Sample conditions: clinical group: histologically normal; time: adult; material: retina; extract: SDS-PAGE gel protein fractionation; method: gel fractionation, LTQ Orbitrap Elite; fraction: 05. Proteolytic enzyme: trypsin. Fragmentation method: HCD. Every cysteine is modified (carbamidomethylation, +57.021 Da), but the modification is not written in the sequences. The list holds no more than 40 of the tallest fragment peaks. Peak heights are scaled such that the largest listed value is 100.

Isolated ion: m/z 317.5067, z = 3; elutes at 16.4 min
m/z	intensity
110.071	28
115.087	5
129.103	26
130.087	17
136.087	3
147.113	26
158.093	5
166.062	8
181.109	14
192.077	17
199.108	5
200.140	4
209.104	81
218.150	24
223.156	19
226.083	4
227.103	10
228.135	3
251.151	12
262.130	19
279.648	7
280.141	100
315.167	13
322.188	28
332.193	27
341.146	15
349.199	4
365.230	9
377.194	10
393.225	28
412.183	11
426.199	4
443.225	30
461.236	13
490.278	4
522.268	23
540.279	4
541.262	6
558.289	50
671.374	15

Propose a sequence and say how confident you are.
{"AAHIPENAK": "near certain, 98%"}

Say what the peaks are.
147.113 y(1)+
218.150 y(2)+
332.193 y(3)+
461.236 y(4)+
558.289 y(5)+
279.648 y(5)++
671.374 y(6)+
280.141 b(3)+
393.225 b(4)+
490.278 b(5)+
129.103 y(1)-H2O+
130.087 y(1)-NH3+
200.140 y(2)-H2O+
315.167 y(3)-NH3+
443.225 y(4)-H2O+
540.279 y(5)-H2O+
541.262 y(5)-NH3+
262.130 b(3)-H2O+
115.087 a(2)+
365.230 a(4)+
181.109 int AH-CO
199.108 int PE-CO
209.104 int AH
223.156 int HI-CO
227.103 int PE
251.151 int HI
322.188 int AHI
341.146 int PEN
412.183 int PENA
110.071 Imm-H

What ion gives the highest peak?
The m/z 280.141 peak is b(3)+, meaning the first 3 residues (AAH), charge 1+.